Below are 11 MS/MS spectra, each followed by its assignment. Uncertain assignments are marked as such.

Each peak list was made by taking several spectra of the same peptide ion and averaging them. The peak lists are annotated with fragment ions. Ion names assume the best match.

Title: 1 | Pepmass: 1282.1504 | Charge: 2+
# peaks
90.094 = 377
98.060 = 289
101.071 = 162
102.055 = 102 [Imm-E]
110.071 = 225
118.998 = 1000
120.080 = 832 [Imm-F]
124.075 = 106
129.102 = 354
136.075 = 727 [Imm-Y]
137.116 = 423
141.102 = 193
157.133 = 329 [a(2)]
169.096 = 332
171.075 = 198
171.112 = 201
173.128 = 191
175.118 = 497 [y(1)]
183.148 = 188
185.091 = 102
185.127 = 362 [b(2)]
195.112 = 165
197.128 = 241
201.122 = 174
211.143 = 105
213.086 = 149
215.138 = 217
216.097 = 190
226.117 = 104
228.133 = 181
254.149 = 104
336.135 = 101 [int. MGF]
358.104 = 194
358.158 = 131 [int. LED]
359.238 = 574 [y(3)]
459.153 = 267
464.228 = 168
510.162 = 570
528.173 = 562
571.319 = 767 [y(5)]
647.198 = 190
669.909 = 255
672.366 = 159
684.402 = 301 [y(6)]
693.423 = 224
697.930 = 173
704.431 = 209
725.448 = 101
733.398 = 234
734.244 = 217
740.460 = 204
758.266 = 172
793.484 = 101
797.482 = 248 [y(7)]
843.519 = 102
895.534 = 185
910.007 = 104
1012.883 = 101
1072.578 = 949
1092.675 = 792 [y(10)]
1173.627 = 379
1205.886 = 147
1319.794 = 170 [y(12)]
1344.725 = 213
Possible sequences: {"ALEDMGFYCVDNLPVVLLPDLAR": "good"}
Organism: Escherichia coli

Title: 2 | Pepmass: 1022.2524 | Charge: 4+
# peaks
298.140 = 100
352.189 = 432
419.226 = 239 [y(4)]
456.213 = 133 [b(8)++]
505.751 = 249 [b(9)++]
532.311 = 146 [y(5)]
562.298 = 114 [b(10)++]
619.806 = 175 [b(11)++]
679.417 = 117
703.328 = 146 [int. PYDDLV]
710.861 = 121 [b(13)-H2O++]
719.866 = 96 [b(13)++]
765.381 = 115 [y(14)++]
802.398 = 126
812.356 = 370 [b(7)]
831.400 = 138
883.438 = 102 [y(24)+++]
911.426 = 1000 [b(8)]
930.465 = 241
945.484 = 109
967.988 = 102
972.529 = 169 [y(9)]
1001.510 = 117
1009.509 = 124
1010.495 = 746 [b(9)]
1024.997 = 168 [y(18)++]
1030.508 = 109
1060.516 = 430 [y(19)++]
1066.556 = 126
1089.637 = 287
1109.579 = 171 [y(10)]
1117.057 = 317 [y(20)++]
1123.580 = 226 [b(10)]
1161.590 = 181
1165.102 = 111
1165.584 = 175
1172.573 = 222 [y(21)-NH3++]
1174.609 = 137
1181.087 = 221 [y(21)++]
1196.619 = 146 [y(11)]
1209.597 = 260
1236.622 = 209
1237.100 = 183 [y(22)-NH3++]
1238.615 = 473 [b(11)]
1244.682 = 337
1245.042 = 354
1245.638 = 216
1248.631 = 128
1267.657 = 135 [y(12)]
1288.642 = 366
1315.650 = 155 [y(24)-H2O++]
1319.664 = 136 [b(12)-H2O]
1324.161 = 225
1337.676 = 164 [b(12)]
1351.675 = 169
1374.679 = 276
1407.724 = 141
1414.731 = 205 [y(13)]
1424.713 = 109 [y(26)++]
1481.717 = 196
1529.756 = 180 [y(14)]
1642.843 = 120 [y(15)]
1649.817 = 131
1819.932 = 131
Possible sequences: {"AHPYDDLVVLDVTASQ[+0.9840]QLADQYLDFASHGFHVISANK": "fair", "AHPYDDLVVLDVTASQQ[+0.9840]LADQYLDFASHGFHVISANK": "speculative"}
Organism: Escherichia coli

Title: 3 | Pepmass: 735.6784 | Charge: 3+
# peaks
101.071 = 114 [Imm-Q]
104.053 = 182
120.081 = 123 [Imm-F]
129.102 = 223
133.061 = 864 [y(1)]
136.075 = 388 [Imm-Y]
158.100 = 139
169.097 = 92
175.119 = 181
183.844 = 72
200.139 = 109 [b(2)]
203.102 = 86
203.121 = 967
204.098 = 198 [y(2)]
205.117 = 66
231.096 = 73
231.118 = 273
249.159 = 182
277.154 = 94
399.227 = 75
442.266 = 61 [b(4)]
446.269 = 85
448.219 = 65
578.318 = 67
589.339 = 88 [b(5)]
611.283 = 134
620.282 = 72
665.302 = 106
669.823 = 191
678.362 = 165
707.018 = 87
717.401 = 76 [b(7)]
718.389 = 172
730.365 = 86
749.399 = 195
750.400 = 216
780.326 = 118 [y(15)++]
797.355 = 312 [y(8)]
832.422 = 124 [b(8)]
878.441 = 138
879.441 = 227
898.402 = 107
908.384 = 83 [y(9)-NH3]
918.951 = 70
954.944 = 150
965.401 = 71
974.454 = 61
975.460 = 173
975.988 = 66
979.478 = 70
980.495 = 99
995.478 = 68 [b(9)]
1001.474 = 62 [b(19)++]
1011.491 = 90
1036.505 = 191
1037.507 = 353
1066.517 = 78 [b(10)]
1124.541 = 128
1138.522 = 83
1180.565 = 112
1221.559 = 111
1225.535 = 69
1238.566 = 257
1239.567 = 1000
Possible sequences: {"AKELFGADYAN[+0.9840]VQPHSGSQAN": "good"}
Organism: Escherichia coli

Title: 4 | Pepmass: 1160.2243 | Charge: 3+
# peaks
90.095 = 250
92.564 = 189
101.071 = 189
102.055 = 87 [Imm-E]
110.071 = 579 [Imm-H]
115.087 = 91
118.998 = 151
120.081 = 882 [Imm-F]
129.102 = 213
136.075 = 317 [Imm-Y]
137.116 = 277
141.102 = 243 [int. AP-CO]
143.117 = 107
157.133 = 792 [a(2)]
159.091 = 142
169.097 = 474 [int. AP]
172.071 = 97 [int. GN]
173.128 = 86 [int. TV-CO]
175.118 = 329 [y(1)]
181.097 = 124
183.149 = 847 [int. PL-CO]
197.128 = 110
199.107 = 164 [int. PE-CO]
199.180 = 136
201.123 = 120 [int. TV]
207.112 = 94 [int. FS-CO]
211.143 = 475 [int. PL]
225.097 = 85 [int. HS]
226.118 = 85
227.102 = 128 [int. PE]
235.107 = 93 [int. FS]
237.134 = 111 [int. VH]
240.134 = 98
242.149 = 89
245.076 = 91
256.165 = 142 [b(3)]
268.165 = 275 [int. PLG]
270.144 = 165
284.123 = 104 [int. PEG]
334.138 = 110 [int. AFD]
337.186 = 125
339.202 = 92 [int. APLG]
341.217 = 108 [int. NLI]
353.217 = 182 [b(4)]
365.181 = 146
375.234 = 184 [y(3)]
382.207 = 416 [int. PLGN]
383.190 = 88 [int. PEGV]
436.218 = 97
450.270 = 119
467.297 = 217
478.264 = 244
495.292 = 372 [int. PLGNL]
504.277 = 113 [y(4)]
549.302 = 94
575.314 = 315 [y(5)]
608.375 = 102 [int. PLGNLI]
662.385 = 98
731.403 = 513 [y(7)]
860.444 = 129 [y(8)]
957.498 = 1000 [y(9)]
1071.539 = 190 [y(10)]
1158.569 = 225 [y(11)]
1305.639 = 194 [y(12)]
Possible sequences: {"ALAPLGNLIAFDVHSTDYCGDFSNPEGVAETVR": "good"}
Organism: Escherichia coli

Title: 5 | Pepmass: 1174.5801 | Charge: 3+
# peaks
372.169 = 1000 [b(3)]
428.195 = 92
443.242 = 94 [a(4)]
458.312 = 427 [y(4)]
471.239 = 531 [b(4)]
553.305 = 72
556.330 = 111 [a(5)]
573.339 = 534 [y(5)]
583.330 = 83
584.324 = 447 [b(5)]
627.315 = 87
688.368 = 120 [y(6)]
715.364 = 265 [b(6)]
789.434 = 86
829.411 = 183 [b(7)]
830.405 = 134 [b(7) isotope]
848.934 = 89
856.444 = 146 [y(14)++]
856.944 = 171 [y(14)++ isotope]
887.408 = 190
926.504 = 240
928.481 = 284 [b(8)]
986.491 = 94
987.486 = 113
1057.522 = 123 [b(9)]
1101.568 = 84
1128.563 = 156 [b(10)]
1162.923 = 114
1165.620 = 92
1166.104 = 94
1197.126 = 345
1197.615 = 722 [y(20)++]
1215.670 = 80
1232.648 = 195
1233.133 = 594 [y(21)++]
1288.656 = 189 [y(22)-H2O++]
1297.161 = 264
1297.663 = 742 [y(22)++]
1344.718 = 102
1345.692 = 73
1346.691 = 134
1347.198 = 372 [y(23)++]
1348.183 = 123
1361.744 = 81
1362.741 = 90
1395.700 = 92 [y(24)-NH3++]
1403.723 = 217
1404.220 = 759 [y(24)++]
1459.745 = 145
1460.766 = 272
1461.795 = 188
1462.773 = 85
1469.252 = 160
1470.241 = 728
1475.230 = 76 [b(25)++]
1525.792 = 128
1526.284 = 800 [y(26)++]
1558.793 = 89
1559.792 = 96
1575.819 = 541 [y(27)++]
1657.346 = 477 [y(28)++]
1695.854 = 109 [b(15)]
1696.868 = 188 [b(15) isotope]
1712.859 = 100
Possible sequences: {"AHYVLMNVEAPQ[+0.9840]EVIDELETTFRFN[+0.9840]DAVIR": "good"}
Organism: Escherichia coli

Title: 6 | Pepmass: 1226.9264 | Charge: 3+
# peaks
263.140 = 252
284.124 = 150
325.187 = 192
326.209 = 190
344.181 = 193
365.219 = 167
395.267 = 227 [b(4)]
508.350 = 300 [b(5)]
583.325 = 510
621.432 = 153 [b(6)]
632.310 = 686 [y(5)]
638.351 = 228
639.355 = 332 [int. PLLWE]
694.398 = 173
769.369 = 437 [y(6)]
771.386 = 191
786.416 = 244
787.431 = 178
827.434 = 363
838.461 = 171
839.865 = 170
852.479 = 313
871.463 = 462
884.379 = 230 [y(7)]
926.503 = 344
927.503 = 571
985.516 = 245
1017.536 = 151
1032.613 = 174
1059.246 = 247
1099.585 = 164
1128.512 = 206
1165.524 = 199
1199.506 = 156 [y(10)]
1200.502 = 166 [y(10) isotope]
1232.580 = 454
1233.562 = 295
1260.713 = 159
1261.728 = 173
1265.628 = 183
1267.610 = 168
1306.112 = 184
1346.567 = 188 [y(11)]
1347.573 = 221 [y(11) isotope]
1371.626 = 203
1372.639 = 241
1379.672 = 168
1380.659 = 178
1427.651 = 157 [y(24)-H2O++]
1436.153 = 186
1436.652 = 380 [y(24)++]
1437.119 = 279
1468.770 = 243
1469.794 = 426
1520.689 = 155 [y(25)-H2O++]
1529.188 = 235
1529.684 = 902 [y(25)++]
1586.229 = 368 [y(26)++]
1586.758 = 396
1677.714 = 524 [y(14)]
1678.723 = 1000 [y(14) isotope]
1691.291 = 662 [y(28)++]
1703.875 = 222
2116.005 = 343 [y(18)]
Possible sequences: {"ALLPLLWEMFPN[+0.9840]HPN[+0.9840]LLPAYFAEDDHPQMEK": "good"}
Organism: Escherichia coli

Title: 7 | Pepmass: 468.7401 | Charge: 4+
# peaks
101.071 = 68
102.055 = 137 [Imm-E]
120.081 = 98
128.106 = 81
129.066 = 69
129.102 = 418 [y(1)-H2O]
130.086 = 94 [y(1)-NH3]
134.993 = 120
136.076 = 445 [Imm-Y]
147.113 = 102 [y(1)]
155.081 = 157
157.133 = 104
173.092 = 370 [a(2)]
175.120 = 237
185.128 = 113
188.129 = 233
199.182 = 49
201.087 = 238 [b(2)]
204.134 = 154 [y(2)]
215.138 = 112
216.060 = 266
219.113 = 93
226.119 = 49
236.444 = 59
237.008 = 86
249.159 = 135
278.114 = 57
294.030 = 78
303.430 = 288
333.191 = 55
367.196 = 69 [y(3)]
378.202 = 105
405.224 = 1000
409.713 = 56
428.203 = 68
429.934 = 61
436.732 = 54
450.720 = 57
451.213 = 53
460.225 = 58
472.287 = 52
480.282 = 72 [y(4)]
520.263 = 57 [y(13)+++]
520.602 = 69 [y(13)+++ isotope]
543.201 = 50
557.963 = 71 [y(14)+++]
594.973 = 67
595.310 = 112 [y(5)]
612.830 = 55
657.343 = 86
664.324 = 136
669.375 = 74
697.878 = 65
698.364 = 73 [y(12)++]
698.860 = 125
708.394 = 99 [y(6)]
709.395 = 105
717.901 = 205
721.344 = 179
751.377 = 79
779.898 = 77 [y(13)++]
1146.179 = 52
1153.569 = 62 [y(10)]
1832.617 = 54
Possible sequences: {"AEIYNKDSN[+0.9840]KLDLYGK": "fair", "AEIYN[+0.9840]KDSNKLDLYGK": "speculative"}
Organism: Escherichia coli

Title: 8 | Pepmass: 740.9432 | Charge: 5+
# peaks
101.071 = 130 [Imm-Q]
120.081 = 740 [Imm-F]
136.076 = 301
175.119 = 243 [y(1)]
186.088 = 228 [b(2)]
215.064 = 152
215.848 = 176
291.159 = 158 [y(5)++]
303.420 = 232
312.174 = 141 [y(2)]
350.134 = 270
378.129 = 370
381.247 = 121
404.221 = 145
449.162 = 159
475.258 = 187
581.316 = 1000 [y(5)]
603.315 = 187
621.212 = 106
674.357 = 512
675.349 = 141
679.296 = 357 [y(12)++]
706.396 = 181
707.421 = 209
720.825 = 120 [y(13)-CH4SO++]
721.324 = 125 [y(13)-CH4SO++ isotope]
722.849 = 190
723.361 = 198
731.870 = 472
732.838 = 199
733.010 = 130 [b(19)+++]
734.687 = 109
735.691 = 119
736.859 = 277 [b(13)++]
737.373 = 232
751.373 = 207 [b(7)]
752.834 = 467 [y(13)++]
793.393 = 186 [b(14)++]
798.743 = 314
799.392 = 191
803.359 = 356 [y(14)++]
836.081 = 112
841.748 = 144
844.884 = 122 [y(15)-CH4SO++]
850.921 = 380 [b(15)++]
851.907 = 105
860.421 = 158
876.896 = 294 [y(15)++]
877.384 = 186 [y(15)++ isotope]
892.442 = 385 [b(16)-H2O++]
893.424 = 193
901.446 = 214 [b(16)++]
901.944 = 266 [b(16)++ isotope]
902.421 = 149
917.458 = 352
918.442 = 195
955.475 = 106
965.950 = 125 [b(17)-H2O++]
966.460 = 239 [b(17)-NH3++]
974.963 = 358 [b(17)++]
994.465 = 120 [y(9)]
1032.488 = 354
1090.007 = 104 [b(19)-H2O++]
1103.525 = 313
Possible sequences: {"ANISVHEPRQPQDIDTM[+15.9949]FTFSM[+15.9949]EGNNQPTAHR": "good"}
Organism: Escherichia coli

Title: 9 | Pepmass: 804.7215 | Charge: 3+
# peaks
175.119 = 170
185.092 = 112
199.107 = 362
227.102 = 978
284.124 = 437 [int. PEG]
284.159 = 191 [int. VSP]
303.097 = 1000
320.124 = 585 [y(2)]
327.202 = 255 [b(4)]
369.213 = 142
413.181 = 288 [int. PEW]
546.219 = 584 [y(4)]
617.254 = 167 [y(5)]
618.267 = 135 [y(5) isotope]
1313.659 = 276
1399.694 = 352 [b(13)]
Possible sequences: {"AIAALDC[+57.0215]NDRLVSPEGLAPEWD": "tentative"}

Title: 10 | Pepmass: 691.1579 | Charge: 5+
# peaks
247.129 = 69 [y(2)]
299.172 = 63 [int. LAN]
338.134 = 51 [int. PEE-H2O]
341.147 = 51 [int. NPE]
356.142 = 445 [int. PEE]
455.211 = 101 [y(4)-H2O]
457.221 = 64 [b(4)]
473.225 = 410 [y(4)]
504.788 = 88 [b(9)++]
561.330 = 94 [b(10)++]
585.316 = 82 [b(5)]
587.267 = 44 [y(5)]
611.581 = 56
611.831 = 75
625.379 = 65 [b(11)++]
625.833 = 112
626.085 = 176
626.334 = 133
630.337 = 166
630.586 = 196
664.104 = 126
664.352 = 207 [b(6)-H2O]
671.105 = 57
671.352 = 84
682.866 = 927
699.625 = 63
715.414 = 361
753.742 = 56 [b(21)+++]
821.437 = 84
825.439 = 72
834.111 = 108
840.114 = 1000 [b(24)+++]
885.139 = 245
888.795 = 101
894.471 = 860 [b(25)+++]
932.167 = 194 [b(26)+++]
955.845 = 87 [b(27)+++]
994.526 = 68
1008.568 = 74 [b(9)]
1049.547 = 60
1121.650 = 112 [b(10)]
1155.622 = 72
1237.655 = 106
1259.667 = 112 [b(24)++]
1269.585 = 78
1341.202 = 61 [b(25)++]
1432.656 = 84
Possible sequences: {"AHFTKPNIVIKPNANSRPTGDTTGYLANPEEV": "good"}
Organism: Escherichia coli

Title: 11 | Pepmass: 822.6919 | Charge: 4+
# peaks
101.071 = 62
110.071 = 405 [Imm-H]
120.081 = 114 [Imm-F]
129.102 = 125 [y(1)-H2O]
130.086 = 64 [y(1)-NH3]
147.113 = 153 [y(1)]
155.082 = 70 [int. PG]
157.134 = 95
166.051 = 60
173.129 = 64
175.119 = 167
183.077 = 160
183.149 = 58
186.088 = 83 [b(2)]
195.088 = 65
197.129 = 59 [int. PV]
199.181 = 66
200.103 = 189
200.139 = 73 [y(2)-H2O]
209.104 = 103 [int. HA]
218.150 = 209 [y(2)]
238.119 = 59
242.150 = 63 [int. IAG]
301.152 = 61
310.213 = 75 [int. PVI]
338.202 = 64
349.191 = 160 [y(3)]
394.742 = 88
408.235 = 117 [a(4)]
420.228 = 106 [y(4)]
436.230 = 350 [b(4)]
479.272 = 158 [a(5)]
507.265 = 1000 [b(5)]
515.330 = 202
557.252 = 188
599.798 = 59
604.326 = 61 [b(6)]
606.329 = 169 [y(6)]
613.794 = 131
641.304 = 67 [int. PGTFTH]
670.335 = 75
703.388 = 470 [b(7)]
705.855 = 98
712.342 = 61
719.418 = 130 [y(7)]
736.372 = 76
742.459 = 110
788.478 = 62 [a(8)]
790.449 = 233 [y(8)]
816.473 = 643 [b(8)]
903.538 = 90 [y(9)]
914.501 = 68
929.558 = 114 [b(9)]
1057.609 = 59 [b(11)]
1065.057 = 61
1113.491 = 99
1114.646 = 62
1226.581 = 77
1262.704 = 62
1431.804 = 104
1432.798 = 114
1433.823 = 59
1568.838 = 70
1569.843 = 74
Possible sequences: {"ANLHAPVIIAGTPGTFTHAGTEN[+0.9840]LLALVSAMAK": "firm"}
Organism: Escherichia coli

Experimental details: Source organism: Escherichia coli. Ions fragmented via HCD.